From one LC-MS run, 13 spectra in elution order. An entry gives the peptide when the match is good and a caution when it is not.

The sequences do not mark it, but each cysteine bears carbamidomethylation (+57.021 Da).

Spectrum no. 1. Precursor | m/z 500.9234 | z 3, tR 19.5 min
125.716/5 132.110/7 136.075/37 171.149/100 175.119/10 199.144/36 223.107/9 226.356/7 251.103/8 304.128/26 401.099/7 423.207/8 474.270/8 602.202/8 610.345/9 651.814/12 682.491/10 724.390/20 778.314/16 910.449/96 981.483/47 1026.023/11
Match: VVASYAGENHNLAR
Certainty: 0.90
Mods: none
Precursor error: +0.2 ppm
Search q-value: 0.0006
Labelled peaks: {"136.075": "imm(Y)", "171.149": "a2", "175.119": "y1", "199.144": "b2", "223.107": "SY-28 internal", "251.103": "SY internal", "610.345": "y5", "651.814": "y12^2+", "724.390": "y6", "910.449": "y8", "981.483": "y9"}

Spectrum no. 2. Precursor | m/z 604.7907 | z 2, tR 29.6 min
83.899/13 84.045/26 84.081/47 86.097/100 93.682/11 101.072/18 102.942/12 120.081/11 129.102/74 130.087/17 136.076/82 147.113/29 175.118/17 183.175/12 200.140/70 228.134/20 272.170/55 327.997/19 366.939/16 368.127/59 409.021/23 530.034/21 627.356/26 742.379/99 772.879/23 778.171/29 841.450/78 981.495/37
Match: YGM(ox)VDNQLPR
Certainty: 0.99
Mods: oxidation on M3
Precursor error: +1.1 ppm
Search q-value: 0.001
Labelled peaks: {"84.045": "imm(Q-17)", "86.097": "imm(L/I)", "101.072": "imm(Q)", "136.076": "imm(Y)", "175.118": "y1", "272.170": "y2", "368.127": "b3", "627.356": "y5", "742.379": "y6", "841.450": "y7"}

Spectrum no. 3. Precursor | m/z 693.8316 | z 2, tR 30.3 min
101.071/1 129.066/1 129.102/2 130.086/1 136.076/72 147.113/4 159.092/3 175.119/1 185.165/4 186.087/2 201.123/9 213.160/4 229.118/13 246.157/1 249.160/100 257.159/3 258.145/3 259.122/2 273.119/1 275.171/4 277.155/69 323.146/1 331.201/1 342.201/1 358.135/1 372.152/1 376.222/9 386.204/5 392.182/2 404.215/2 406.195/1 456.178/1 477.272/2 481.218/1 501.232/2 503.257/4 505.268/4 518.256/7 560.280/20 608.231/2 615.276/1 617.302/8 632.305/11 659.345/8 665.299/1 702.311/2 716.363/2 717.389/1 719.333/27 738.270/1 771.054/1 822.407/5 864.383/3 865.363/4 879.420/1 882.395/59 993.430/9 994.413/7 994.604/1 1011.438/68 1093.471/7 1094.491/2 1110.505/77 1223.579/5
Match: YLVEYSNNEQK
Certainty: 0.99
Mods: none
Precursor error: +1.7 ppm
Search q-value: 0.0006
Labelled peaks: {"101.071": "imm(Q)", "129.102": "y1-18", "130.086": "y1-17", "136.076": "imm(Y)", "147.113": "y1", "185.165": "LV-28 internal", "201.123": "VE-28 internal", "213.160": "LV internal", "229.118": "VE internal", "249.160": "a2", "257.159": "y2-18", "258.145": "y2-17", "275.171": "y2", "277.155": "b2", "342.201": "LVE internal", "358.135": "NNE internal", "372.152": "NEQ internal", "376.222": "b3", "386.204": "y3-18", "392.182": "VEY internal", "404.215": "y3", "477.272": "a4", "501.232": "y4-17", "505.268": "b4", "518.256": "y4", "615.276": "y5-17", "632.305": "y5", "702.311": "y6-17", "719.333": "y6", "864.383": "y7-18", "865.363": "y7-17", "882.395": "y7", "993.430": "y8-18", "994.413": "y8-17", "1011.438": "y8", "1093.471": "y9-17", "1094.491": "b9-18", "1110.505": "y9", "1223.579": "y10"}

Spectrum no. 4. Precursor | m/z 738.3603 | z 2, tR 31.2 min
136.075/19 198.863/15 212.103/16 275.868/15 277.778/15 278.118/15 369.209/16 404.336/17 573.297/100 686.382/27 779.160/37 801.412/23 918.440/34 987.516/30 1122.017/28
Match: YNPNSVDLPQNSK
Certainty: 0.90
Mods: none
Precursor error: +0.6 ppm
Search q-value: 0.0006
Labelled peaks: {"136.075": "imm(Y)", "212.103": "NP internal", "278.118": "b2", "573.297": "y5", "686.382": "y6", "801.412": "y7", "987.516": "y9"}

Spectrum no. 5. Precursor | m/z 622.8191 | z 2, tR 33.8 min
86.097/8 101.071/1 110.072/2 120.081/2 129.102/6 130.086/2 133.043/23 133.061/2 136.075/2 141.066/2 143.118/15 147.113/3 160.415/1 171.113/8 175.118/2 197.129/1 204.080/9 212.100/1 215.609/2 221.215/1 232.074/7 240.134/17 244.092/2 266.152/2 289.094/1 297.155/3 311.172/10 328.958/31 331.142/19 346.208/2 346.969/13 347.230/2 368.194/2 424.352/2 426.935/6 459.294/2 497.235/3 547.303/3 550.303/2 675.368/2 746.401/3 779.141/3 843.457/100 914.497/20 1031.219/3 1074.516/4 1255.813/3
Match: GLCAPAQAESLK
Certainty: 0.99
Mods: only the fixed ones
Precursor error: +0.5 ppm
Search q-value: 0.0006
Labelled peaks: {"86.097": "imm(L/I)", "101.071": "imm(Q)", "129.102": "y1-18", "130.086": "y1-17", "133.043": "imm(C(cam))", "143.118": "a2", "147.113": "y1", "171.113": "b2", "204.080": "CA-28 internal", "232.074": "CA internal", "240.134": "APA internal", "297.155": "PAQ internal", "331.142": "b3", "347.230": "y3", "368.194": "APAQ internal", "497.235": "PAQAE internal", "547.303": "y5", "675.368": "y6", "746.401": "y7", "843.457": "y8", "914.497": "y9", "1074.516": "y10"}

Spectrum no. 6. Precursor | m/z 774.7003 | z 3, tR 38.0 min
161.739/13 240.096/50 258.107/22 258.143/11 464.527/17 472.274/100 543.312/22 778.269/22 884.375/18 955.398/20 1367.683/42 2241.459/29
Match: (ac)-AEQEQQQAPAAEQEQAAPVEK
Certainty: 0.60
Competing matches: other - 0.40
Labelled peaks: {"240.096": "EQ-18 internal", "258.107": "EQ internal", "258.143": "y2-18", "472.274": "y4", "543.312": "y5", "884.375": "b7", "955.398": "b8", "1367.683": "y13"}

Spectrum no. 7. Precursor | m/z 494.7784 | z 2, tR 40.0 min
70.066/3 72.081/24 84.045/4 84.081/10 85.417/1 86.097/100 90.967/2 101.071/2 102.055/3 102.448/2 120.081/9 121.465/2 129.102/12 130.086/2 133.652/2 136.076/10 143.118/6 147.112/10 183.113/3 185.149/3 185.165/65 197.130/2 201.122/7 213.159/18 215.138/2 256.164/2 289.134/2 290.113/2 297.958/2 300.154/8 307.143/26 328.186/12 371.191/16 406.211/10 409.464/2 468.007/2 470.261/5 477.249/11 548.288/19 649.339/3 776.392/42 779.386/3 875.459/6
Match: IVDIAAVCK
Certainty: 0.99
Mods: only the fixed ones
Precursor error: -0.1 ppm
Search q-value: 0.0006
Labelled peaks: {"72.081": "imm(V)", "84.081": "imm(K-17)", "86.097": "imm(L/I)", "129.102": "y1-18", "130.086": "y1-17", "147.112": "y1", "185.165": "a2", "213.159": "b2", "256.164": "IAA internal", "289.134": "y2-18", "290.113": "y2-17", "300.154": "DIA internal", "307.143": "y2", "328.186": "b3", "371.191": "DIAA internal", "406.211": "y3", "477.249": "y4", "548.288": "y5", "776.392": "y7", "875.459": "y8"}

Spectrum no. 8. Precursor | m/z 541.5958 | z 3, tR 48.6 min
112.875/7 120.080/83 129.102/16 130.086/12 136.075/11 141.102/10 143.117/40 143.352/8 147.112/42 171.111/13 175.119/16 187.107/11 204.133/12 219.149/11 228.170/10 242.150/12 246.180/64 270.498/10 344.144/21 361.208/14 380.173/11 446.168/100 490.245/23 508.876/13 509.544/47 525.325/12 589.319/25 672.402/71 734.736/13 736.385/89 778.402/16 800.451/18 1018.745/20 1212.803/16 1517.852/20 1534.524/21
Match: APLM(ox)DNTQFVEDVK
Certainty: 0.90
Mods: oxidation on M4
Precursor error: -0.1 ppm
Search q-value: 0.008
Labelled peaks: {"120.080": "imm(F)", "129.102": "y1-18", "130.086": "y1-17", "141.102": "a2", "147.112": "y1", "228.170": "y2-18", "246.180": "y2", "344.144": "VED internal", "361.208": "y3", "490.245": "y4", "589.319": "y5", "736.385": "y6"}

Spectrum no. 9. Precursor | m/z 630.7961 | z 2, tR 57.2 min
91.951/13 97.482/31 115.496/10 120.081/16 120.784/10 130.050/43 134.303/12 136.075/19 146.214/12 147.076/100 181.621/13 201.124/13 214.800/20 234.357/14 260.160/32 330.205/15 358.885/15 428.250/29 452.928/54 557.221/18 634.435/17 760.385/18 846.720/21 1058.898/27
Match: AQNQDEFPALQ
Certainty: 0.90
Mods: none
Precursor error: -0.5 ppm
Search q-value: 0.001
Labelled peaks: {"120.081": "imm(F)", "130.050": "y1-17", "147.076": "y1", "260.160": "y2", "428.250": "y4", "557.221": "b5"}

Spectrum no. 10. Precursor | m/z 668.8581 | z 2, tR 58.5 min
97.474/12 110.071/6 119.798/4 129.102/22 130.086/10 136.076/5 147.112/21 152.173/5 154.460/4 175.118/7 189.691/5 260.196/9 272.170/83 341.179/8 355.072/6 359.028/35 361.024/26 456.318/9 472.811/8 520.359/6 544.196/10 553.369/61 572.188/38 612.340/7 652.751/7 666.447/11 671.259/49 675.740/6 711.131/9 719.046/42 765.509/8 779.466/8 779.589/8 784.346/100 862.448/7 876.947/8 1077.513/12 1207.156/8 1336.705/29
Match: (pyro)-QCYHVIPPVLK
Certainty: 0.99
Mods: cyclisation to pyroglutamate on the N-terminus
Precursor error: +0.5 ppm
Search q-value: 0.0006
Labelled peaks: {"110.071": "imm(H)", "129.102": "y1-18", "130.086": "y1-17", "136.076": "imm(Y)", "147.112": "y1", "260.196": "y2", "456.318": "y4", "544.196": "a4", "553.369": "y5", "572.188": "b4", "666.447": "y6", "671.259": "b5", "765.509": "y7", "784.346": "b6", "1077.513": "b9", "1336.705": "precursor"}

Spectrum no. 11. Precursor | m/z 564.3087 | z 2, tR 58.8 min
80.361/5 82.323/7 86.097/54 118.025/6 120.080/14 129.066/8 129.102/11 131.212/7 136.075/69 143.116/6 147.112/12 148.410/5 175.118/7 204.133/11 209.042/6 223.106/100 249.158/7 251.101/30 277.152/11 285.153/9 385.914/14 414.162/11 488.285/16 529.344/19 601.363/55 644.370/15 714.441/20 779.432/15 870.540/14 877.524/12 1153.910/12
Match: SYYILGNLGK
Certainty: 0.99
Mods: none
Precursor error: +0.5 ppm
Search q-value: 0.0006
Labelled peaks: {"86.097": "imm(L/I)", "129.102": "y1-18", "136.075": "imm(Y)", "147.112": "y1", "204.133": "y2", "223.106": "a2", "249.158": "YI-28 internal", "251.101": "b2", "277.152": "YI internal", "285.153": "LGN internal", "414.162": "b3", "488.285": "y5", "601.363": "y6", "714.441": "y7", "877.524": "y8"}

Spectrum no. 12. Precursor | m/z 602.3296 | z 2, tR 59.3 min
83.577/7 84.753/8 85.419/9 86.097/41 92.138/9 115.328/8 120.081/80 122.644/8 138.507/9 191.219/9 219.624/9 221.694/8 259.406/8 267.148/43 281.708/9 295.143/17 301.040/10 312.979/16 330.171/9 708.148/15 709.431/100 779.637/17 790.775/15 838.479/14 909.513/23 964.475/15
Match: FFAEPINPIR
Certainty: 0.90
Mods: none
Precursor error: -0.1 ppm
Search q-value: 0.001
Labelled peaks: {"86.097": "imm(L/I)", "120.081": "imm(F)", "267.148": "a2", "295.143": "b2", "709.431": "y6", "838.479": "y7", "909.513": "y8"}

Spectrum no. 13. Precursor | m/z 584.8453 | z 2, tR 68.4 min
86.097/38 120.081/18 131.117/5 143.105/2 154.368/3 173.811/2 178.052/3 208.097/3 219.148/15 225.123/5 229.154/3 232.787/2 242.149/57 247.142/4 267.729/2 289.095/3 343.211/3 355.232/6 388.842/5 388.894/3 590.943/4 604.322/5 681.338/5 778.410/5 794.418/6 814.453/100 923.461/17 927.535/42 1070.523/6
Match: IQLPINFAPR
Certainty: 0.90
Mods: none
Precursor error: -0.3 ppm
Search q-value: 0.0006
Labelled peaks: {"86.097": "imm(L/I)", "120.081": "imm(F)", "225.123": "b2-17", "242.149": "b2", "343.211": "y3", "355.232": "b3", "604.322": "y5", "814.453": "y7", "927.535": "y8"}

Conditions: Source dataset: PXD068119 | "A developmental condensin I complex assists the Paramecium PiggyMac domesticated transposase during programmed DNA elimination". Biological source: Paramecium tetraurelia. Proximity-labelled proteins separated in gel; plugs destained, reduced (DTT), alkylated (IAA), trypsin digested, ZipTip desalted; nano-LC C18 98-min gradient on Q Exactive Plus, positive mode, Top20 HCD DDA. The proteins underwent trypsin digestion.